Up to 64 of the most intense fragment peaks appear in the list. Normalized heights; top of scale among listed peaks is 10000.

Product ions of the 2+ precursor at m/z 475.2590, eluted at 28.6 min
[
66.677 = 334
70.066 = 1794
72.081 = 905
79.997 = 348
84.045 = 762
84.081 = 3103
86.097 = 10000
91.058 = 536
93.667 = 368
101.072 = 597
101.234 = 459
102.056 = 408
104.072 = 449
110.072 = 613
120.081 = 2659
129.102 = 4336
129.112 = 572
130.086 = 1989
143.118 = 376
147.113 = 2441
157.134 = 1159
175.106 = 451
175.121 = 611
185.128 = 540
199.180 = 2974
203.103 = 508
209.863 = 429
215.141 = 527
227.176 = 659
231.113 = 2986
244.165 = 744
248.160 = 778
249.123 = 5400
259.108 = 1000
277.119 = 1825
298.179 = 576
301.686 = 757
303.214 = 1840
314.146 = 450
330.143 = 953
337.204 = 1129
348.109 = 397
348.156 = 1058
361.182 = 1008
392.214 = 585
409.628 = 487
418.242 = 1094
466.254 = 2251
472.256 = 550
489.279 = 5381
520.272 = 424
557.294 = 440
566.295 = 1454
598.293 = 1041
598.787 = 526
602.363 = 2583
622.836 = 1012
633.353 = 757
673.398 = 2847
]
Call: EFALADRK
Confidence: 0.99
Close rivals: nothing close
Formula: C42H68N12O13
Mass error: +0.6 ppm
Bonds covered: 6 of 7
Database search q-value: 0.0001
From protein: PAN2-PAN3 deadenylation complex catalytic subunit Pan2 (Pan2, Q8BGF7)
Residues the ladder does not order: E1-F2
Assignments: [(84.045, "immonium E-H2O"), (84.081, "immonium K-NH3"), (86.097, "immonium L/I"), (102.056, "a_1"), (120.081, "immonium F"), (129.102, "y_1-H2O"), (129.112, "immonium R"), (130.086, "y_1-NH3"), (147.113, "y_1"), (157.134, "internal AL-CO"), (185.128, "internal AL"), (249.123, "a_2"), (259.108, "b_2-H2O"), (277.119, "b_2"), (301.686, "y_5^2+"), (303.214, "y_2"), (330.143, "b_3-H2O"), (337.204, "y_6^2+"), (348.156, "b_3"), (418.242, "y_3"), (466.254, "p-H2O^2+"), (472.256, "y_4-NH3"), (489.279, "y_4"), (602.363, "y_5"), (673.398, "y_6")]

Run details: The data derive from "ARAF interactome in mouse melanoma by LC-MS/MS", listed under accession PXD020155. Origin (species): Mus musculus. Sample conditions: strain: NRAS-mutated mouse melanoma cells; material: cultured melanoma cells; medium: HAM F-12 with 10% fetal bovine serum; extract: anti-ARAF immunoprecipitation, on-bead tryptic digest. The protease used was trypsin. Instrument used: Q Exactive HF-X. Fragmentation used: HCD.